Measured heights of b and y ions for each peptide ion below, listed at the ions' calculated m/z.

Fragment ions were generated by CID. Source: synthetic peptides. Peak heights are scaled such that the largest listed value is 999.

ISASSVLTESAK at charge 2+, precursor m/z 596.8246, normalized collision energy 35
201.123	200	b2
218.150	40	y2
272.160	120	b3
305.182	160	y3
324.682	50	y6++
359.193	110	b4
374.216	10	y7++
434.225	370	y4
446.225	90	b5
461.248	20	y9++
496.767	150	y10++
535.272	689	y5
540.283	200	y11++
545.293	320	b6
648.356	999	y6
658.377	160	b7
747.425	539	y7
759.425	80	b8
834.457	569	y8
888.467	80	b9
921.489	549	y9
975.499	60	b10
992.526	929	y10
1046.536	40	b11
1079.558	340	y11

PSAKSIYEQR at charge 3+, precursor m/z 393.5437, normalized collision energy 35
175.119	20	y1
185.092	60	b2
256.129	30	b3
292.674	120	b6++
298.145	140	y4++
303.178	270	y2
354.687	40	y5++
374.205	70	b7++
384.224	230	b4
432.220	310	y3
438.727	80	b8++
462.251	80	y7++
471.256	30	b5
497.769	370	y8++
541.285	999	y9++
584.340	40	b6
595.283	430	y4
708.367	30	y5
747.404	10	b7
795.400	90	y6

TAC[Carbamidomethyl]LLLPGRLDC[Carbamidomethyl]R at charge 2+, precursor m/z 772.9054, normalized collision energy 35
333.123	20	b3
335.150	609	y2
437.222	20	y7++
446.207	20	b4
450.177	10	y3
559.291	30	b5
563.261	20	y4
606.848	20	y10++
672.375	20	b6
686.863	20	y11++
873.436	60	y7
982.550	20	b9
986.520	20	y8
1095.634	10	b10
1210.661	999	b11
1370.692	20	b12

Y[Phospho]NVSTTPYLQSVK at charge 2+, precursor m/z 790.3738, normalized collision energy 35
333.213	90	y3
358.080	190	b2
369.213	20	y6++
417.740	10	y7++
457.148	509	b3
461.272	80	y4
544.180	120	b4
562.303	40	y10++
574.356	70	y5
611.838	20	y11++
645.228	80	b5
668.859	120	y12++
737.419	60	y6
746.276	400	b6
834.472	999	y7
843.328	10	b7
935.520	549	y8
1006.392	30	b8
1036.567	240	y9
1119.476	40	b9
1123.599	639	y10
1222.668	110	y11
1247.534	70	b10
1334.566	20	b11
1433.635	80	b12

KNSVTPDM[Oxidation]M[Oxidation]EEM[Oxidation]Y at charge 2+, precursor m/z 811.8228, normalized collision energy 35
243.145	20	b2
329.117	60	y2
330.177	10	b3
429.246	150	b4
458.159	20	y3
530.293	569	b5
583.247	20	b10++
587.202	20	y4
627.346	50	b6
647.768	20	b11++
721.286	340	b12++
734.237	40	y5
742.373	80	b7
881.273	50	y6
889.408	40	b8
996.299	20	y7
1036.444	40	b9
1093.352	999	y8
1165.486	60	b10
1194.400	380	y9
1293.468	20	y10
1294.529	90	b11
1380.500	30	y11

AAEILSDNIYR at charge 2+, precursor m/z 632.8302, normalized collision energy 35
272.124	120	b3
338.182	210	y2
340.672	20	y5++
385.208	210	b4
440.730	10	y7++
451.266	40	y3
497.272	20	y8++
498.292	400	b5
561.793	130	y9++
565.309	80	y4
585.324	110	b6
597.312	20	y10++
680.336	250	y5
700.351	40	b7
767.368	999	y6
814.394	20	b8
880.452	589	y7
927.478	180	b9
993.536	150	y8
1090.542	80	b10
1122.579	20	y9

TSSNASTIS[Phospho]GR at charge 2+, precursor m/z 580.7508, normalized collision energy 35
175.119	190	y1
189.087	100	b2
232.140	120	y2
276.119	200	b3
307.139	10	y5++
386.173	40	y7++
390.162	130	b4
399.139	460	y3
443.195	230	y8++
461.199	470	b5
486.711	659	y9++
512.223	270	y4
530.227	150	y10++
548.231	649	b6
613.271	340	y5
649.279	70	b7
700.303	999	y6
762.363	190	b8
771.340	260	y7
885.383	220	y8
929.361	10	b9
972.415	250	y9
986.383	230	b10

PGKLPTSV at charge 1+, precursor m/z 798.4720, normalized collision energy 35
283.176	180	b3
306.166	10	y3
396.261	999	b4
403.219	529	y4
493.313	30	b5
516.303	280	y5
594.361	120	b6
644.398	140	y6
681.393	360	b7
701.419	40	y7

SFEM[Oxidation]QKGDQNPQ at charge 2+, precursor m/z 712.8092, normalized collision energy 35
244.129	569	y2
358.172	150	y3
364.150	20	b3
470.197	30	b8++
486.231	40	y4
511.186	20	b4
531.238	20	y9++
534.227	20	b9++
591.248	80	b10++
595.759	130	y10++
639.244	240	b5
658.279	110	y6
669.293	20	y11++
767.339	70	b6
786.374	70	y7
824.361	30	b7
914.433	40	y8
939.388	100	b8
1061.468	50	y9
1067.446	250	b9
1181.489	999	b10

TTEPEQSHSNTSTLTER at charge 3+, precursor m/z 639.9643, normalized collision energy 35
203.103	49	b2
332.145	37	b3
405.209	37	y3
518.293	37	y4
556.236	12	b10++
573.281	62	y10++
606.760	49	b11++
616.797	37	y11++
619.341	900	y5
680.826	12	y12++
706.373	37	y6
745.348	25	y13++
793.874	999	y14++
807.421	25	y7
858.395	888	y15++
908.919	37	y16++